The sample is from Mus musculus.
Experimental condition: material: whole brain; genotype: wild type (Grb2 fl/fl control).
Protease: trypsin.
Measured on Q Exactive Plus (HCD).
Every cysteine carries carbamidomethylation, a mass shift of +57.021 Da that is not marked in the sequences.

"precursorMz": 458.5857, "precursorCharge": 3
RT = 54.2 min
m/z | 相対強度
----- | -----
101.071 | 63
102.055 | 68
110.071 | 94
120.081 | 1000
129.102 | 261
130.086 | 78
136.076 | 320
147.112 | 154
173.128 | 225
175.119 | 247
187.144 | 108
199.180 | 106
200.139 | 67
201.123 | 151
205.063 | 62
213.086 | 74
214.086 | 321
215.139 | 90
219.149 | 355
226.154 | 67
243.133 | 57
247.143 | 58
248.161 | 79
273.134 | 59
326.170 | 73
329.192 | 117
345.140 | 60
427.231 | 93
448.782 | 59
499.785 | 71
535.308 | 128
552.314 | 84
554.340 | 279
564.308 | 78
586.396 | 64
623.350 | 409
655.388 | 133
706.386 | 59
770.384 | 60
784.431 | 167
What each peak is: 175.119 is y1 +R; 329.192 is y3 +PG; 554.340 is y5 +PK; 655.388 is y6 +T; 784.431 is y7 +E; 499.785 is y9++ +TI; 564.308 is y10++ +E; 247.143 is b2 +FV; 219.149 is a2; 187.144 is internal-TI-CO; 215.139 is internal-TI; 226.154 is internal-PK; 243.133 is internal-IE; 102.055 is imm(E); 120.081 is imm(F)
Best candidate: FVETIETPKPGR [0.99]
PTMs: none; Elemental formula: C62H100N16O19; Monoisotopic mass: 1372.7351 Da; Explained intensity: 47%; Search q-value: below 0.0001; Species: Mus musculus; Neutral mass: 1372.735 Da; Stretches of unproven order: F1-V2, T4-I5, P8-K9, P10-G11